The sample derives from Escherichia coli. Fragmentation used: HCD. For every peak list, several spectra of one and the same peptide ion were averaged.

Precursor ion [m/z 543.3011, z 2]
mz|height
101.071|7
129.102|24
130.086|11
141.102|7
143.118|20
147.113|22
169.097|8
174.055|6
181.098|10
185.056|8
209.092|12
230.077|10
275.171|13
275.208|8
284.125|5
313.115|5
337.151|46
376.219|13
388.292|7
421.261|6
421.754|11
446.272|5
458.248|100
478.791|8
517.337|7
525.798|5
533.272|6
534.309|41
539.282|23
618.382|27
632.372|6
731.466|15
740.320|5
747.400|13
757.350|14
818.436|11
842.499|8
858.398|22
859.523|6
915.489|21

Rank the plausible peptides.
GIPADK[+58.0055]ISAR (confidence 0.99)

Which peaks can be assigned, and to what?
143.118 a2, 284.125 internal-PAD, 446.272 y4, 458.248 y8^2, 632.372 y5, 747.400 y6, 818.436 y7, 915.489 y8